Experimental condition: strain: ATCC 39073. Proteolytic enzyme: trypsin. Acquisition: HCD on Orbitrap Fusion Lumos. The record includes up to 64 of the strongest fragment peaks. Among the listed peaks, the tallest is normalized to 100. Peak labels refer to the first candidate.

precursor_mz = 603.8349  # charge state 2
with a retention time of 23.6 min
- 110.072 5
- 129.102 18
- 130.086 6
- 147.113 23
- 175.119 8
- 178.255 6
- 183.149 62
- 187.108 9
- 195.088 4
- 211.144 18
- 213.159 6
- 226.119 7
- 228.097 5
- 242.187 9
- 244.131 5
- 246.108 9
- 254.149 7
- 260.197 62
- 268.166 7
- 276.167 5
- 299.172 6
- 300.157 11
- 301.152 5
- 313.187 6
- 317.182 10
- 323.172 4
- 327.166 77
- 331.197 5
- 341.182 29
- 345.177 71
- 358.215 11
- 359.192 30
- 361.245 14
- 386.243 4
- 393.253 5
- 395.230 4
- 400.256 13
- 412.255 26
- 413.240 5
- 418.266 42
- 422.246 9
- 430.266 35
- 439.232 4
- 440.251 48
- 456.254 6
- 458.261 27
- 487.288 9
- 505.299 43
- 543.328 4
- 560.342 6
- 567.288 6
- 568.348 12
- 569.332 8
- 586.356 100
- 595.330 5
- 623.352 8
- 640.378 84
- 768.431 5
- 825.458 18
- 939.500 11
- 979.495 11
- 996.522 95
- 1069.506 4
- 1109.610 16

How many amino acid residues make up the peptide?
The peptide is 12 residues long.

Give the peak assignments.
y1 (175.119), a2 (183.149), b2 (211.144), b3 (268.166), y2 (276.167), b5 (439.232), y5 (543.328), b6 (567.288), y6-17 (623.352), y6 (640.378), y7 (768.431), y8 (825.458), y9 (939.500), y10-17 (979.495), y10 (996.522), y11 (1109.610)

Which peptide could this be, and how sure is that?
PIGNGQPGPITR
Probability correct: 0.99

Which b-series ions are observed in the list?
b2, b3, b5 and b6.